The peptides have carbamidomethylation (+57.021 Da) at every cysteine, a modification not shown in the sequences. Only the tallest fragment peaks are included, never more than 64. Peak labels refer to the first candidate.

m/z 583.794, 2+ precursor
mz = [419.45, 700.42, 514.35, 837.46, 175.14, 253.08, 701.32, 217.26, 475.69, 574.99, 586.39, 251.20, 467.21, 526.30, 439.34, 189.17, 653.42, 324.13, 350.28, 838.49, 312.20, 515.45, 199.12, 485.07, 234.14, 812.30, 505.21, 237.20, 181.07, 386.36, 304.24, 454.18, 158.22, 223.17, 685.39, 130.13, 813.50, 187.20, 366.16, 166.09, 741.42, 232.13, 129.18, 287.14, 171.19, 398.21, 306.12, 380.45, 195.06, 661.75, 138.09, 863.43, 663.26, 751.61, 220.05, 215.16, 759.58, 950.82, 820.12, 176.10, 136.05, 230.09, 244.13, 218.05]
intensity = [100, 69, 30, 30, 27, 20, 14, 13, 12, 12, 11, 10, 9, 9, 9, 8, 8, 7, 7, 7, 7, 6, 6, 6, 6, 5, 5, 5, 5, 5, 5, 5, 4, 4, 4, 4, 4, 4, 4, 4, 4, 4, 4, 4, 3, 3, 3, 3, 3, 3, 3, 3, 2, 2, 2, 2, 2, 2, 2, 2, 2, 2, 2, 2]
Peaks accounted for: 158.22 = y_1-17, 175.14 = y_1, 189.17 = a_2, 199.12 = b_2-18, 217.26 = b_2, 287.14 = y_2-17, 304.24 = y_2, 312.20 = b_3-18, 419.45 = y_7(2+), 439.34 = a_4, 467.21 = b_4, 475.69 = y_8(2+), 514.35 = y_4, 515.45 = y_4 13C, 526.30 = y_9(2+), 574.99 = precursor-18(2+), 653.42 = b_6, 700.42 = y_6, 701.32 = y_6 13C, 837.46 = y_7, 838.49 = y_7 13C, 863.43 = b_8
Proposed peptide: DTLHDAPIER (secure)
Calculated monoisotopic mass: 1165.5728 Da | Backbone bonds with an ion: 7 of 9 | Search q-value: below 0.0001

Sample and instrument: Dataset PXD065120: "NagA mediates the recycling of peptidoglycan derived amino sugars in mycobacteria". The sample comes from Mycolicibacterium smegmatis. The sample: material: whole cells; medium: Middlebrook 7H9; time: mid-exponential phase (OD600 0.8); genotype: wild type. The proteins were cleaved with trypsin. Spectra from Orbitrap Fusion. Low-resolution MS/MS; allow 0.5 m/z on fragment masses.